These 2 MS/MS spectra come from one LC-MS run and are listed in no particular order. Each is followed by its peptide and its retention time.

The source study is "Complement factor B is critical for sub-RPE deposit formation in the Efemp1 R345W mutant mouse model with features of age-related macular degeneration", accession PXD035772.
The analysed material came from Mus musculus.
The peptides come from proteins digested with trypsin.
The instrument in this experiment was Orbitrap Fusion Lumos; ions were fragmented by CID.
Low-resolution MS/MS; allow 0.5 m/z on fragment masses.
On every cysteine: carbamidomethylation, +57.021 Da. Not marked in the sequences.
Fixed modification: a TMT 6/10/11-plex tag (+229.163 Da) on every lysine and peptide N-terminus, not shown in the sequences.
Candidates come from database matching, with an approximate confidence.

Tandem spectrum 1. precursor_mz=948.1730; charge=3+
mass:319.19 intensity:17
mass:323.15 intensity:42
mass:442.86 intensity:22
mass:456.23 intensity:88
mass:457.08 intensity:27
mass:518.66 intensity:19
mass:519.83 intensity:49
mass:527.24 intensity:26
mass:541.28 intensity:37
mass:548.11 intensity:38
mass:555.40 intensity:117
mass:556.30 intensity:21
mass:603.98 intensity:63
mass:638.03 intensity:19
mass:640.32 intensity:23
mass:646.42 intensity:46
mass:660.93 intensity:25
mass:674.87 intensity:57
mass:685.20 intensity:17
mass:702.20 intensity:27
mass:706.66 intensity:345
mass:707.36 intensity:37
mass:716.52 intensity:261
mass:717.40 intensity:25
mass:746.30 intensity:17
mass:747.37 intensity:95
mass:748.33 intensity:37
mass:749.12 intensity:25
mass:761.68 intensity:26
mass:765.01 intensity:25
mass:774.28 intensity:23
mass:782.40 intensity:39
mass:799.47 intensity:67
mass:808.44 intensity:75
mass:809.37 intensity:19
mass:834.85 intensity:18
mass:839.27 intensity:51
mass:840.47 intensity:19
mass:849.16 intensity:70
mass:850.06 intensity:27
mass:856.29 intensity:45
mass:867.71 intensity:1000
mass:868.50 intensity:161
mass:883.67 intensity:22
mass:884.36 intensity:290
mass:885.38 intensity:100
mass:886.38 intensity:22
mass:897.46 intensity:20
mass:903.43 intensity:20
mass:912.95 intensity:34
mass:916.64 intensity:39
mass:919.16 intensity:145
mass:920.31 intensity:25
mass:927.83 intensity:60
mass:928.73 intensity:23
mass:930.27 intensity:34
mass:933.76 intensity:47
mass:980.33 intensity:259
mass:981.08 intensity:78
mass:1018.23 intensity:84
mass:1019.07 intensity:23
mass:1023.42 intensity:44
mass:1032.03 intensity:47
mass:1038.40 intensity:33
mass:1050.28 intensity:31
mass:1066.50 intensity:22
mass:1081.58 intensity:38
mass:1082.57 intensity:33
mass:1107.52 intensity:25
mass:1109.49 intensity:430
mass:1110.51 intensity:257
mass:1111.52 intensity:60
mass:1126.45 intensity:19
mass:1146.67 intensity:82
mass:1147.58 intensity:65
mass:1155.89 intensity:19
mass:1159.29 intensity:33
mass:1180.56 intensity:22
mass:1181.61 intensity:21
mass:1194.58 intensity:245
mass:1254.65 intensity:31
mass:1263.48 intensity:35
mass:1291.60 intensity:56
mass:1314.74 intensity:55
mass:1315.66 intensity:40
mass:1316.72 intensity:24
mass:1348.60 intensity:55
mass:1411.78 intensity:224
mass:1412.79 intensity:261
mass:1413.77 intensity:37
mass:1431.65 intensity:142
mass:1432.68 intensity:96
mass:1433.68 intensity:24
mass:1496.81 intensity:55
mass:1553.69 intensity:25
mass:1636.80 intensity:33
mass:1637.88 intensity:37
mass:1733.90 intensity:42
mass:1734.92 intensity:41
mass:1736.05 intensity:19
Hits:
#1 SEATEHPGAPPQPPAPLQPALAPPSR: 0.99
Peak labels: 867.71 = y17^2 | 1109.49 = b9 | 706.66 = y14^2 | 884.36 = b6 | 716.52 = b12^2 | 980.33 = y20^2 | 1110.51 = b9 isotope | 1194.58 = b22^2 | 1411.78 = y14 | 1431.65 = b12 | 555.40 = b9^2 | 885.38 = b6 isotope | 1432.68 = b12 isotope | 747.37 = b5 | 456.23 = y4 | 1018.23 = b18^2 | 1146.67 = y11 | 808.44 = y8 | 1147.58 = y11 isotope | 1314.74 = y13 | 1733.90 = y17 | 1734.92 = y17 isotope | 1315.66 = y13 isotope | 1637.88 = y16 isotope | 748.33 = b5 isotope | 1636.80 = y16 | 1038.40 = b8 | 457.08 = y4 isotope | 527.24 = y5 | 765.01 = b13^2 | 640.32 = y6 | 1066.50 = b19^2 | 897.46 = b16^2 | 809.37 = y8 isotope
RT (min): 118.0

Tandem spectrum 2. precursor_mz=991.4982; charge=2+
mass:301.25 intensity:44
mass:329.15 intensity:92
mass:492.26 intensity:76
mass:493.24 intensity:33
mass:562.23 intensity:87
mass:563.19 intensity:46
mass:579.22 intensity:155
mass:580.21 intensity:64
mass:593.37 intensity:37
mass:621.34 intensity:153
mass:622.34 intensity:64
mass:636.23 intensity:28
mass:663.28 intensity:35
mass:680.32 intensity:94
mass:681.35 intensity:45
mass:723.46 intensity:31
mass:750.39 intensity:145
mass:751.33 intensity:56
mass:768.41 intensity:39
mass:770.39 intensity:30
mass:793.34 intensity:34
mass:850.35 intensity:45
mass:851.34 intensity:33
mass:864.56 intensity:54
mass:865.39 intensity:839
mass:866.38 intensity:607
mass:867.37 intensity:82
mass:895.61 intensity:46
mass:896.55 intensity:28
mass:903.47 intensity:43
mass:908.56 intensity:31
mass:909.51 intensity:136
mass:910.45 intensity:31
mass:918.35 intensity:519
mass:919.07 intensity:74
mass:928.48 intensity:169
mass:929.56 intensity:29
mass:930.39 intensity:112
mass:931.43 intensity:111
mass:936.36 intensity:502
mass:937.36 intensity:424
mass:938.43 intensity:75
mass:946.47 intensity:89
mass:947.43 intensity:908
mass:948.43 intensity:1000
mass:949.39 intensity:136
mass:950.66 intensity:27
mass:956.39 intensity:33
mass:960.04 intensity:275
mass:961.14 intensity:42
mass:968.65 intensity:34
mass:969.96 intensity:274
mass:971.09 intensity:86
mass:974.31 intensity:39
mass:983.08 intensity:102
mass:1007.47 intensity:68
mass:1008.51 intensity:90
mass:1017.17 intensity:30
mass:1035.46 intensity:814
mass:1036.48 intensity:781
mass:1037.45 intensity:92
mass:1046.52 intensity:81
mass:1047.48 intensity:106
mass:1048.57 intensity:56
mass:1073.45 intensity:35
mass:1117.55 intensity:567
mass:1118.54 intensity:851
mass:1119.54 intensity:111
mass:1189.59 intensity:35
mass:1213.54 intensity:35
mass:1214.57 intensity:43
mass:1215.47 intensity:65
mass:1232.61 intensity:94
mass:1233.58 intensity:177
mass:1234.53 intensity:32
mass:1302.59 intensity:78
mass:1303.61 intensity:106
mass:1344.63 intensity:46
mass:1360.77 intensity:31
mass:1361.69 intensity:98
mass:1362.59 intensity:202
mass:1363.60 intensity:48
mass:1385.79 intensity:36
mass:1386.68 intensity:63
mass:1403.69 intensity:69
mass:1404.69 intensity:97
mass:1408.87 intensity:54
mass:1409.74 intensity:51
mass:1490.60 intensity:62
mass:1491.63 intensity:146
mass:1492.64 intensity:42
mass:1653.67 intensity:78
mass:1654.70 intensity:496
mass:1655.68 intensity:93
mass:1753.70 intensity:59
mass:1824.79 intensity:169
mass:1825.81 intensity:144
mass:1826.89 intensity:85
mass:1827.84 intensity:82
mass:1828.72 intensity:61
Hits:
#1 VYEEDAVPGLTPCRF: 0.99
Peak labels: 947.43 = y8 | 865.39 = b5 | 1035.46 = b7 | 1117.55 = y10 | 918.35 = b6-H2O | 936.36 = b6 | 579.22 = y4 | 621.34 = b3 | 750.39 = b4 | 930.39 = y8-NH3 | 1361.69 = y12 | 1232.61 = y11 | 680.32 = y5 | 329.15 = b1 | 562.23 = y4-NH3 | 1046.52 = y9 | 1653.67 = y14 | 1302.59 = b10 | 492.26 = b2 | 1403.69 = b11 | 1007.47 = a7 | 1215.47 = y11-NH3 | 622.34 = b3 isotope | 580.21 = y4 isotope | 1386.68 = b11-NH3 | 1490.60 = y13 | 751.33 = b4 isotope | 1344.63 = y12-NH3 | 850.35 = y7 | 301.25 = a1 | 1214.57 = y11-H2O | 593.37 = a3 | 1385.79 = b11-H2O | 663.28 = y5-NH3 | 1189.59 = b9 | 793.34 = y6 | 493.24 = b2 isotope | 908.56 = a6
RT (min): 164.1